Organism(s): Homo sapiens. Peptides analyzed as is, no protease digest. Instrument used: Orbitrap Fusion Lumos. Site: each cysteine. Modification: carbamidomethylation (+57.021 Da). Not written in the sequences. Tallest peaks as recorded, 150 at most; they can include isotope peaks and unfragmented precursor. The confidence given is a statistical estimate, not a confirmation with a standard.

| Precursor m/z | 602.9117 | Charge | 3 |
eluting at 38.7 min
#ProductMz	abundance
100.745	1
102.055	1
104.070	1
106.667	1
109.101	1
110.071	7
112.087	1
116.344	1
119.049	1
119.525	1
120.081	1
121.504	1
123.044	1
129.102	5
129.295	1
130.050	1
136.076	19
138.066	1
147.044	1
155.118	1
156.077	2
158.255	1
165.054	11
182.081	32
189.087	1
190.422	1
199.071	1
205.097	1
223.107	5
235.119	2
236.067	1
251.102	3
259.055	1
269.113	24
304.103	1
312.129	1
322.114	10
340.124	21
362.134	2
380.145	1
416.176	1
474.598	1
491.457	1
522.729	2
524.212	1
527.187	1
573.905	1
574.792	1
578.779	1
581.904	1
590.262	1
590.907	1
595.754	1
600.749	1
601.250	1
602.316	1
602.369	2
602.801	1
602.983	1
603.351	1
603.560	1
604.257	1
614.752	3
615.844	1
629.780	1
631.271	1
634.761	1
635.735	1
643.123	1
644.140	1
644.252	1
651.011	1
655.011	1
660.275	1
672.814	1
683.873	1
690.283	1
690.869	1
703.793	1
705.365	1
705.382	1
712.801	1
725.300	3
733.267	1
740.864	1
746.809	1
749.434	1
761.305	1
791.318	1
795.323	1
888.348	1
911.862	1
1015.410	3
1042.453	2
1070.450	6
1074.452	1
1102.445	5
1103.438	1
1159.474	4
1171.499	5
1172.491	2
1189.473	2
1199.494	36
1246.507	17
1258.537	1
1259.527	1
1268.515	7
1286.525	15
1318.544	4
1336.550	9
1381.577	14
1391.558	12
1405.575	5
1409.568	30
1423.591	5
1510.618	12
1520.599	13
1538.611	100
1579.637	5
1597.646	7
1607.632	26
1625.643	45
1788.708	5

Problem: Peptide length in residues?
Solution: The peptide has 16 residues.

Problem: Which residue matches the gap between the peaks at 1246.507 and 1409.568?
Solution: That is a gap of 163.061, so it matches tyrosine (Y) (residue mass 163.063).

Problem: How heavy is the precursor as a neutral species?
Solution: Taking the proton mass 1.00728 off the m/z and then multiplying by 3 gives 1805.713 Da.

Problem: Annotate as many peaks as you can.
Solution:
102.055: imm E
110.071: imm H
112.087: imm R-NH3
136.076: imm Y
182.081: y(1)
235.119: int HP
251.102: y(2)-H2O
269.113: y(2)
312.129: a(3)
322.114: b(3)-H2O
340.124: b(3)
380.145: y(3)-H2O
522.729: b(10) 2+
524.212: b(5)
614.752: b(12)-H2O 2+
725.300: y(13)-H2O 2+
888.348: b(9)
1159.474: b(11)
1246.507: b(12)
1381.577: a(13)
1391.558: b(13)-H2O
1409.568: b(13)
1510.618: a(14)
1520.599: b(14)-H2O
1538.611: b(14)
1597.646: a(15)
1607.632: b(15)-H2O
1625.643: b(15)

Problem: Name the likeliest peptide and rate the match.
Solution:
* SDHPSGGSYRDSYESY (99%)

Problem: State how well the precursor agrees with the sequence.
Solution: The calculated m/z equals 602.9116; accordingly, the error equals +0.2 ppm.